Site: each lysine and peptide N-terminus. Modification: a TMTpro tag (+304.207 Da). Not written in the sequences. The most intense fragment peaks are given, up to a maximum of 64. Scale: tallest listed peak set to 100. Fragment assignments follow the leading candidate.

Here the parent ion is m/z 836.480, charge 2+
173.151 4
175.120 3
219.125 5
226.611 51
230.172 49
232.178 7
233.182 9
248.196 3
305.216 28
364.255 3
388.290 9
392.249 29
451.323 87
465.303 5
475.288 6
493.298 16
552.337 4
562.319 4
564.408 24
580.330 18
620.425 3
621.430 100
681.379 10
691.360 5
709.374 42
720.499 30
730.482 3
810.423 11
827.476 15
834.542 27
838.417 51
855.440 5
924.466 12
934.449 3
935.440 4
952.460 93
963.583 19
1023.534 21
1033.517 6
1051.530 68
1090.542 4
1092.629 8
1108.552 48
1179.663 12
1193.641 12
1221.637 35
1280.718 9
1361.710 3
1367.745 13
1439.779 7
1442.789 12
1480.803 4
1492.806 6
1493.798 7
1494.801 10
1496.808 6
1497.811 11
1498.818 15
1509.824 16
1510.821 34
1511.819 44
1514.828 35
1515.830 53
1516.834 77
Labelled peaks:
- 621.430: y3
- 952.460: b6
- 451.323: y1
- 1051.530: b7
- 838.417: b5
- 1108.552: b8
- 709.374: b4
- 1221.637: b9
- 720.499: y4
- 392.249: b1
- 305.216: tag ion
- 834.542: y5
- 564.408: y2
- 1023.534: a7
- 963.583: y6
- 580.330: b3
- 493.298: b2
- 827.476: parent-H2O++
- 924.466: a6
- 1193.641: a9
- 1179.663: y8
- 810.423: a5
- 681.379: a4
- 1280.718: y9
- 1092.629: y7
- 1033.517: b7-H2O
- 475.288: b2-H2O
- 465.303: a2
- 691.360: b4-H2O
- 1090.542: b8-H2O
- 562.319: b3-H2O
- 552.337: a3
- 935.440: b6-NH3
- 364.255: a1
- 934.449: b6-H2O
Match: STSEENVGIK
Posterior probability: 0.99
Formula: C59[13C]14H124N14[15N]4O25
Share of listed intensity explained: 63%
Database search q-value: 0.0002
Protein: Glomulin (Glmn, Q8BZM1)
Taxon: Mus musculus
Observed mass: 1670.945 Da
Residues the ladder does not order: none

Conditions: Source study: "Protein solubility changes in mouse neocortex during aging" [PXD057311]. This one is from Mus musculus. The study examines how protein solubility changes in mouse neocortex during aging, profiling the insoluble proteome (insolubilome) as a readout of proteostasis. Neocortex tissue fractions from mice of different ages were labelled with 18-plex TMT, pooled and fractionated, so every run contains all conditions. Sample conditions: run type: fraction series; material: neocortex; fraction: basic pH fraction 54. Digestion of the proteins employed trypsin. The peptide ions were fragmented by HCD; the mass spectrometer was Orbitrap Exploris 480.